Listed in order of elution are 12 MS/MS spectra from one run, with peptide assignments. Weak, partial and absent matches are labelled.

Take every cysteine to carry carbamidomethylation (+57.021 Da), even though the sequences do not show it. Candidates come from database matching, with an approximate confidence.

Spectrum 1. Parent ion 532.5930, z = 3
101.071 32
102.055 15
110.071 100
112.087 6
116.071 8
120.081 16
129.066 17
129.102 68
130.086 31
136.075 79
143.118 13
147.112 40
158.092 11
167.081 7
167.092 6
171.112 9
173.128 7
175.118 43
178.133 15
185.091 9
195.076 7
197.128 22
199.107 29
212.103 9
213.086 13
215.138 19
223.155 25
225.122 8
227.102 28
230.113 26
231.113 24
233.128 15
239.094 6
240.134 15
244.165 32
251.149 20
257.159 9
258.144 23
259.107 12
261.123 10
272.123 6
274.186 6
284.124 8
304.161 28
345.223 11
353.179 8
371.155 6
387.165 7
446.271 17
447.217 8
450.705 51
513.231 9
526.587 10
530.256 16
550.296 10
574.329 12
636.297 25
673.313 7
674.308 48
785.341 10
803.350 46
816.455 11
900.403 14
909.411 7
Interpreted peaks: 147.112 y1, 909.411 y8, 673.313 y12^2, 251.149 b2, 550.296 b5, 129.102 y1-H2O, 130.086 y1-NH3, 116.071 y2-NH3^2, 231.113 y4-NH3^2, 223.155 a2, 526.587 parent-H2O^3, 101.071 Imm-Q, 102.055 Imm-E, 110.071 Imm-H
Shortlist:
1) HLLADHSQSEETTK - 90%
Likely also present: YPEGSPEER (2+, m/z 532.24): 175.118 y1, 261.123 b2, 304.161 y2, 530.256 y4, 674.308 y6, 803.350 y7, 900.403 y8

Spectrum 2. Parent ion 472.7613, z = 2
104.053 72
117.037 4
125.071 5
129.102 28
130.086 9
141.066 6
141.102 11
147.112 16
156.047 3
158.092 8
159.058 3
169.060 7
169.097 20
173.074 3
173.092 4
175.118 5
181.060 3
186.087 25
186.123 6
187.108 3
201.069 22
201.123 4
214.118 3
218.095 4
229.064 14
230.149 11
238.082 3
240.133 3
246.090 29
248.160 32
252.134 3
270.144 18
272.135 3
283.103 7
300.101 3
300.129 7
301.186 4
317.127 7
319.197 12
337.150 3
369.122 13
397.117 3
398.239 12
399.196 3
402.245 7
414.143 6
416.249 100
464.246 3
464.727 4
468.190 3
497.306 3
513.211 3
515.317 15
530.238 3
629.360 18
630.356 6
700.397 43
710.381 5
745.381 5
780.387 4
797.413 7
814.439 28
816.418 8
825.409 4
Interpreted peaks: 175.118 y1, 402.245 y3, 630.356 y5, 745.381 y6, 816.418 y7, 158.092 y1-NH3, 272.135 y2-NH3, 464.246 parent-NH3^2
Shortlist:
1) KADIDINR - 90%
Likely also present: MNANVPATK (2+, m/z 473.24): 147.112 y1, 246.090 b2, 248.160 y2, 317.127 b3, 319.197 y3, 416.249 y4, 515.317 y5, 530.238 b5, 629.360 y6, 700.397 y7, 814.439 y8

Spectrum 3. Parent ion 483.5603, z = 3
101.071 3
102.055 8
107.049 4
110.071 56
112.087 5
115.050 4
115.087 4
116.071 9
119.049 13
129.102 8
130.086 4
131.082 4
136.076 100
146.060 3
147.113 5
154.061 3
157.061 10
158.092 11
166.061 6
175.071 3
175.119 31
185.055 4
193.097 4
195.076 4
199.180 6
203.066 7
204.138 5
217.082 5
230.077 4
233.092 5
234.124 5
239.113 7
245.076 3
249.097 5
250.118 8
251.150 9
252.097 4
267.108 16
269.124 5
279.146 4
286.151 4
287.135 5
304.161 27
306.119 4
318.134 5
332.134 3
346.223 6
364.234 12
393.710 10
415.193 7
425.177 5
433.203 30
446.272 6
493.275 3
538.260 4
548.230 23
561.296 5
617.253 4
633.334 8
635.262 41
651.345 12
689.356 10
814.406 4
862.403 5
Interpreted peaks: 175.119 y1, 304.161 y2, 433.203 y3, 548.230 y4, 635.262 y5, 318.134 y5^2, 364.234 b3, 493.275 b4, 651.345 b6, 814.406 b7, 158.092 y1-NH3, 286.151 y2-H2O, 287.135 y2-NH3, 415.193 y3-H2O, 617.253 y5-H2O, 346.223 b3-H2O, 633.334 b6-H2O, 199.180 a2, 175.071 internal SD-CO, 185.055 internal SD-H2O, 203.066 internal SD, 217.082 internal DE-CO, 239.113 internal HE-CO, 245.076 internal DE, 249.097 internal HE-H2O, 251.150 internal IH, 267.108 internal HE, 425.177 internal HETG, 102.055 Imm-E, 110.071 Imm-H, 112.087 Imm-R-NH3, 136.076 Imm-Y
Shortlist:
1) IIHETGYSDEER - 98%

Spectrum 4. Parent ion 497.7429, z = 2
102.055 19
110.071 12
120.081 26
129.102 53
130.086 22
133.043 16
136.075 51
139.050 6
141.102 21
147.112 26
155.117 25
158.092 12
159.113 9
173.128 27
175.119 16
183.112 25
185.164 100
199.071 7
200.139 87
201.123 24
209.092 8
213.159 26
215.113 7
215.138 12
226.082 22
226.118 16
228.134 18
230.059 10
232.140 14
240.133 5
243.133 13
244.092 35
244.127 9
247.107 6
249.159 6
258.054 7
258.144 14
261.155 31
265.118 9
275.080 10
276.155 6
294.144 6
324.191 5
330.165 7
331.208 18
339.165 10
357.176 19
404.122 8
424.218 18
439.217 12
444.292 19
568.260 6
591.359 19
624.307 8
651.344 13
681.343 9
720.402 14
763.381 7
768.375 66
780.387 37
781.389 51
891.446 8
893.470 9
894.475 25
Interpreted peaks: 175.119 y1, 232.140 y2, 331.208 y3, 444.292 y4, 591.359 y5, 720.402 y6, 275.080 b2, 404.122 b3, 158.092 y1-NH3, 215.113 y2-NH3, 258.054 b2-NH3, 133.043 a1, 102.055 Imm-E, 120.081 Imm-F
Shortlist:
1) CNEFIVGR - 90%
Likely also present: VLENLYNK (2+, m/z 496.77): 147.112 y1, 213.159 b2, 261.155 y2, 424.218 y3, 651.344 y5, 780.387 y6, 893.470 y7

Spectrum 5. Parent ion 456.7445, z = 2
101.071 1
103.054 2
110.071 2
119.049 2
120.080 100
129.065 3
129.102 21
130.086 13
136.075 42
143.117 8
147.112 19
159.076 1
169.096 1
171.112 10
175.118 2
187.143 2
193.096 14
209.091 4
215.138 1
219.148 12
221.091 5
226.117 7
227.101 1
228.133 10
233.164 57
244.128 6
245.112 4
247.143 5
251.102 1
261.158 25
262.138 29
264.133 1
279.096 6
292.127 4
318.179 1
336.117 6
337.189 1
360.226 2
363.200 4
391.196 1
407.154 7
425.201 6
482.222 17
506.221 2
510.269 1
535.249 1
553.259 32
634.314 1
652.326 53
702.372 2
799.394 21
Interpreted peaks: 147.112 y1, 262.138 y2, 425.201 y3, 482.222 y4, 553.259 y5, 652.326 y6, 799.394 y7, 261.158 b2, 360.226 b3, 129.102 y1-H2O, 130.086 y1-NH3, 244.128 y2-H2O, 245.112 y2-NH3, 535.249 y5-H2O, 634.314 y6-H2O, 391.196 y7-H2O^2, 233.164 a2, 101.071 internal AG-CO, 129.065 internal AG, 143.117 internal VA-CO, 171.112 internal VA, 193.096 internal GY-CO, 219.148 internal FV-CO, 221.091 internal GY, 228.133 internal VAG, 247.143 internal FV, 251.102 internal YD-CO, 279.096 internal YD, 292.127 internal AGY, 318.179 internal FVA, 336.117 internal GYD, 407.154 internal AGYD, 120.080 Imm-F, 136.075 Imm-Y
Shortlist:
1) IFVAGYDK - 99%

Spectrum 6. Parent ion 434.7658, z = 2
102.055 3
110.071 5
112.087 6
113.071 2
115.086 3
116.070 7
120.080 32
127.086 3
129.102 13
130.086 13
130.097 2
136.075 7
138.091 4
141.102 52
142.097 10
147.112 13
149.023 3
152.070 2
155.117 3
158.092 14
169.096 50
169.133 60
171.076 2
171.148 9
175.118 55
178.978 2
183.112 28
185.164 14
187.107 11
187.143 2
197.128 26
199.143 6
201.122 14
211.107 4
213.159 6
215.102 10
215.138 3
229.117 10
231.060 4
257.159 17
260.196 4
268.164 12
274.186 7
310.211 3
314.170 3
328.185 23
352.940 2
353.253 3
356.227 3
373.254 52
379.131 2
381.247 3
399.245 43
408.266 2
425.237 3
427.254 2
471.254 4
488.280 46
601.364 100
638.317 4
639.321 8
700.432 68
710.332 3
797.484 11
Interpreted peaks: 175.118 y1, 274.186 y2, 373.254 y3, 488.280 y4, 601.364 y5, 700.432 y6, 797.484 y7, 399.245 y7^2, 169.096 b2, 268.164 b3, 381.247 b4, 158.092 y1-NH3, 257.159 y2-NH3, 356.227 y3-NH3, 471.254 y4-NH3, 141.102 a2, 353.253 a4, 169.133 internal PV-CO, 171.148 internal VV-CO, 185.164 internal VI-CO, 187.107 internal DV-CO, 197.128 internal PV, 199.143 internal VV, 201.122 internal ID-CO, 213.159 internal VI, 215.102 internal DV, 229.117 internal ID, 310.211 internal PVI, 314.170 internal DVV, 328.185 internal VID, 425.237 internal PVID, 427.254 internal VIDV, 112.087 Imm-R-NH3
Shortlist:
1) APVIDVVR - 99%

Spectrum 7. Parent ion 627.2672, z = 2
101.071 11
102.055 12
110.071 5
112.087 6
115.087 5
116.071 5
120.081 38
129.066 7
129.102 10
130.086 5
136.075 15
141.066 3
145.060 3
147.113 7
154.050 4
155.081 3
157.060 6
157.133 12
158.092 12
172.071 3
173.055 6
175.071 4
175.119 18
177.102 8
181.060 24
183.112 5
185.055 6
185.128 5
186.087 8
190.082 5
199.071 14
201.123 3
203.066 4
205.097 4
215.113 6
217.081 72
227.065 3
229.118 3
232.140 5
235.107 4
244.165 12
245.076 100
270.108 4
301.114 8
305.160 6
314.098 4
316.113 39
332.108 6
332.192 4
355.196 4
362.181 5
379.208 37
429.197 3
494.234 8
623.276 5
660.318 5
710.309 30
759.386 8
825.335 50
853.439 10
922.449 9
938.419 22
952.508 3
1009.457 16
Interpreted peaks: 175.119 y1, 232.140 y2, 379.208 y3, 494.234 y4, 623.276 y5, 710.309 y6, 825.335 y7, 938.419 y8, 1009.457 y9, 245.076 b2, 316.113 b3, 429.197 b4, 158.092 y1-NH3, 215.113 y2-NH3, 362.181 y3-NH3, 227.065 b2-H2O, 217.081 a2, 157.133 internal AL-CO, 175.071 internal DS-CO, 177.102 internal FG-CO, 185.055 internal DS-H2O, 185.128 internal AL, 201.123 internal LD-CO, 203.066 internal DS, 205.097 internal FG, 229.118 internal LD, 314.098 internal DSE-H2O, 332.108 internal DSE, 102.055 Imm-E, 112.087 Imm-R-NH3, 120.081 Imm-F
Shortlist:
1) DEALDSEDFGR - 99%
Likely also present: DGQVSSSLFGQK (2+, m/z 626.81): 147.113 y1, 173.055 b2, 301.114 b3, 332.192 y3, 853.439 y8, 952.508 y9

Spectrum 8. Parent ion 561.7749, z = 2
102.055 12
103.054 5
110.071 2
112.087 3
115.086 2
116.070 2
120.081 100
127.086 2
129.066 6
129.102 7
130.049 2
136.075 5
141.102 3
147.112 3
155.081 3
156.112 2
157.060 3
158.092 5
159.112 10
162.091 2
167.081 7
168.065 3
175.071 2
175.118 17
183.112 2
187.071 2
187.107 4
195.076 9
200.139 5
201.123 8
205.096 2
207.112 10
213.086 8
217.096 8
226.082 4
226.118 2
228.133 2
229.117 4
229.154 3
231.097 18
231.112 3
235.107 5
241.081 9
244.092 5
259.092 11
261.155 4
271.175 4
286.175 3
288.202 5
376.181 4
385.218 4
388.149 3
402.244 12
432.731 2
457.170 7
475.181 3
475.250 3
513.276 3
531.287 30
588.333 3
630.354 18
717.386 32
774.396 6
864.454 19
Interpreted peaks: 175.118 y1, 288.202 y2, 402.244 y3, 531.287 y4, 630.354 y5, 717.386 y6, 864.454 y7, 432.731 y7^2, 259.092 b2, 158.092 y1-NH3, 271.175 y2-NH3, 385.218 y3-NH3, 513.276 y4-H2O, 241.081 b2-H2O, 388.149 b3-H2O, 475.181 b4-H2O, 102.055 a1, 231.097 a2, 159.112 internal SV-CO, 187.107 internal SV, 200.139 internal NL-CO, 201.123 internal VE-CO, 207.112 internal FS-CO, 217.096 internal FS-H2O, 226.082 internal EN-H2O, 228.133 internal NL, 229.117 internal VE, 235.107 internal FS, 244.092 internal EN, 112.087 Imm-R-NH3, 120.081 Imm-F
Shortlist:
1) EEFSVENLR - 99%

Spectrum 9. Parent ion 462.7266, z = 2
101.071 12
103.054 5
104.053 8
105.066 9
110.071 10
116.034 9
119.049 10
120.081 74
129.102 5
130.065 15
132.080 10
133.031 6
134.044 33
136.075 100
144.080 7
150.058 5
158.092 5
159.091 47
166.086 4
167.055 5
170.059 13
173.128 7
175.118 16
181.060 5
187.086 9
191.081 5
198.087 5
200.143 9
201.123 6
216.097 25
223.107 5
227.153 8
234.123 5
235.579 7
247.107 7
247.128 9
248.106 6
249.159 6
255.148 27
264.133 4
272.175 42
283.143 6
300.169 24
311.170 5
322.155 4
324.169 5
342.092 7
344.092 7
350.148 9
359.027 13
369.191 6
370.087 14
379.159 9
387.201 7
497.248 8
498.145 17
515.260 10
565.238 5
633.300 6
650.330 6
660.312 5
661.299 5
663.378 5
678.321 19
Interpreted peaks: 134.044 y1, 247.128 y2, 300.169 b2, 387.201 b3, 515.260 b4, 678.321 b5, 116.034 y1-H2O, 369.191 b3-H2O, 497.248 b4-H2O, 660.312 b5-H2O, 661.299 b5-NH3, 272.175 a2, 650.330 a5, 173.128 internal LS-CO, 198.087 internal SQ-H2O, 201.123 internal LS, 216.097 internal SQ, 379.159 internal SQY, 101.071 Imm-Q, 136.075 Imm-Y, 159.091 Imm-W
Shortlist:
1) WLSQYLD - 65%
2) WLSQYID - 30%
These differ only by I and L, which have the same mass.

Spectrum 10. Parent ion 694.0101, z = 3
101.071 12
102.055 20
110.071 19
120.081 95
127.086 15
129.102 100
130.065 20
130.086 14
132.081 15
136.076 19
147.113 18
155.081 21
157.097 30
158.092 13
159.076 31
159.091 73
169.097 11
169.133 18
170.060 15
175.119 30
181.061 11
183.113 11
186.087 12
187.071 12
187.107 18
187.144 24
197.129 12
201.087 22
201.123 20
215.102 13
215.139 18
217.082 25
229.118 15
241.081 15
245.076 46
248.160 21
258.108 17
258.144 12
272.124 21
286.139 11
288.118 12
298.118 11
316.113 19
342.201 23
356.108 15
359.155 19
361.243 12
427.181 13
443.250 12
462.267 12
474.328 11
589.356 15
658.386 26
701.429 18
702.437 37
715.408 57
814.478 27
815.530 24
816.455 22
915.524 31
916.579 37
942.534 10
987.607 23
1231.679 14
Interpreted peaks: 175.119 y1, 462.267 y4, 658.386 y6, 715.408 y7, 814.478 y8, 942.534 y9, 158.092 y1-NH3, 241.081 b2-H2O, 356.108 b3-H2O, 102.055 a1, 286.139 internal DVA, 101.071 Imm-Q, 120.081 Imm-F, 159.091 Imm-W
Shortlist:
1) EEDVANFFWQVGPVTSVR - 90%
Likely also present: GVDEATIIDILTK (2+, m/z 694.39): 147.113 y1, 157.097 b2, 248.160 y2, 272.124 b3, 361.243 y3, 474.328 y4, 589.356 y5, 702.437 y6, 987.607 y9, 1231.679 y11

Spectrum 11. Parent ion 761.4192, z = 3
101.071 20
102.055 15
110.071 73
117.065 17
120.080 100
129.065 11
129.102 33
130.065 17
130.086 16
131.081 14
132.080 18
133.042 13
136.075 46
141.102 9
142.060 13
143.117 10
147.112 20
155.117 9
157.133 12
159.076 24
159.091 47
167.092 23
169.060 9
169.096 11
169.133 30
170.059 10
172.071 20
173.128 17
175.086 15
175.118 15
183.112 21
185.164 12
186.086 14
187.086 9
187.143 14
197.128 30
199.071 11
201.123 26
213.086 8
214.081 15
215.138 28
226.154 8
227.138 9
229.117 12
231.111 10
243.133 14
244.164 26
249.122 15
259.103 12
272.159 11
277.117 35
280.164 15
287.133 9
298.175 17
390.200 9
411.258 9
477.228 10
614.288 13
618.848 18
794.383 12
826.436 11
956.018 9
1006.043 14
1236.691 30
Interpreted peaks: 147.112 y1, 477.228 y5, 614.288 y6, 826.436 y8, 1236.691 y12, 618.848 y12^2, 1006.043 y19^2, 159.076 b2, 272.159 b3, 129.102 y1-H2O, 130.086 y1-NH3, 131.081 a2, 244.164 a3, 280.164 internal PVT-H2O, 287.133 internal TGQ, 298.175 internal PVT, 390.200 internal FEI, 411.258 internal PVTI, 101.071 Imm-Q, 102.055 Imm-E, 110.071 Imm-H, 120.080 Imm-F
Shortlist:
1) SAITGQFEIVPVTIVLHGDASK - 90%

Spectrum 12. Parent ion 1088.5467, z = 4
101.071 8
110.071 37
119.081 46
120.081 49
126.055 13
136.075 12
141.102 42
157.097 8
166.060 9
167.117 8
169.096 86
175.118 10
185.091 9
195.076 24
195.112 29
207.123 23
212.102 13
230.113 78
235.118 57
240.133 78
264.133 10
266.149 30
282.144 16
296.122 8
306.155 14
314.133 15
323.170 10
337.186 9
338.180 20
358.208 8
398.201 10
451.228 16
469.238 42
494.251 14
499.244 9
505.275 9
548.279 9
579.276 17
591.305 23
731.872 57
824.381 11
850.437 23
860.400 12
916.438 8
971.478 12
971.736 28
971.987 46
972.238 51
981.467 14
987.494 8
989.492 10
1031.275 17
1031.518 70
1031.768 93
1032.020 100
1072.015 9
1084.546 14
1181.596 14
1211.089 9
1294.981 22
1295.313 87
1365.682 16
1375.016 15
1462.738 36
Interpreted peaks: 175.118 y1, 338.180 y2, 850.437 y7, 987.494 y8, 494.251 y8^2, 1084.546 y9, 1181.596 y10, 591.305 y10^2, 1365.682 y12, 1462.738 y13, 731.872 y13^2, 1294.981 y35^3, 230.113 b2, 398.201 b4, 469.238 b5, 212.102 b2-H2O, 451.228 b5-H2O, 548.279 b6-H2O, 240.133 internal PAA, 264.133 internal PPS-H2O, 266.149 internal APP, 282.144 internal PPS, 296.122 internal PTD-H2O, 306.155 internal PHA, 314.133 internal PTD, 337.186 internal PAAP, 358.208 internal FLP, 505.275 internal PAAPPA, 579.276 internal PPAPTD, 101.071 Imm-Q, 110.071 Imm-H, 120.081 Imm-F, 136.075 Imm-Y, 1295.313 y35^3 13C
Shortlist:
1) TQPAAPPAPTDLTEEQSFPHAIEISFLPPSPPHGVINEYR - 90%

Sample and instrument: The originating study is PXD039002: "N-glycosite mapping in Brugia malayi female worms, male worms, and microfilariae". The material is from Brugia malayi. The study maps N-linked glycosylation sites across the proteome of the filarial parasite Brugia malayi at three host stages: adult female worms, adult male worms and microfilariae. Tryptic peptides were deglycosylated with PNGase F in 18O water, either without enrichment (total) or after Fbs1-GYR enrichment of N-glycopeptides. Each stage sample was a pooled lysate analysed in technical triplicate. Recorded for this sample: material: microfilariae; time: microfilariae; treatment: PNGase F deglycosylation in 18O water; extract: total tryptic peptides (no enrichment). Peptides were generated by digestion with trypsin. Precursors were fragmented using HCD; instrument: Q Exactive.